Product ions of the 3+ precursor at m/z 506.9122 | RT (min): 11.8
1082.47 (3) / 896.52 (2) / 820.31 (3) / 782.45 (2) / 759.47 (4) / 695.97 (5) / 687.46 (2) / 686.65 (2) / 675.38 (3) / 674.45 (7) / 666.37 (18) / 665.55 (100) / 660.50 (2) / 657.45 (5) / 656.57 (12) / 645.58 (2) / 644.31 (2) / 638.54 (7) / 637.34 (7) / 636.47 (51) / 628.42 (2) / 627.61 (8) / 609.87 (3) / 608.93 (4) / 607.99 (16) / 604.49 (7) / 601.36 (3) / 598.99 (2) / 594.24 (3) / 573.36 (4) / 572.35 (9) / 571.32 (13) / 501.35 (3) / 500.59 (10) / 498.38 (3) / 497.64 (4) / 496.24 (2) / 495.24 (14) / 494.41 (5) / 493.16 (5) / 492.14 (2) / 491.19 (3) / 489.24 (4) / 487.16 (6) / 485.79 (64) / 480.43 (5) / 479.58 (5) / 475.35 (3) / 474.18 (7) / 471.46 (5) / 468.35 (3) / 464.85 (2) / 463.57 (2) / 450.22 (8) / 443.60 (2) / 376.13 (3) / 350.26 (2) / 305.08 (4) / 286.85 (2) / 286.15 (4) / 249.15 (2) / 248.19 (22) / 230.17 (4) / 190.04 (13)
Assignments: 248.19 (y2 +TK), 474.18 (y4 +PE), 571.32 (y5 +P), 350.26 (y6++ +K), 607.99 (y11++), 665.55 (y12++ +D), 190.04 (b1 +[Acetyl]-M[Oxidation]), 305.08 (b2 +D), 376.13 (b3 +A), 820.31 (b7), 636.47 (b11++), 230.17 (y2-H2O), 656.57 (y12-H2O++), 475.35 (y4 isotope)
Best match: [Acetyl]-M[Oxidation]DANSKDKPPETK (prob. 99%)
Calculated mass: 1517.7032 Da
Precursor error: +7.6 ppm
Backbone bonds with an ion: 7 of 12
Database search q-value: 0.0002
Observed mass: 1517.715 Da
Stretches of unproven order: N4-D7, P10-E11, T12-K13

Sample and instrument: Acquisition: CID on Orbitrap Fusion ETD. Fragments were measured at unit resolution, so match them within 0.5 m/z. Material: synthetic peptides.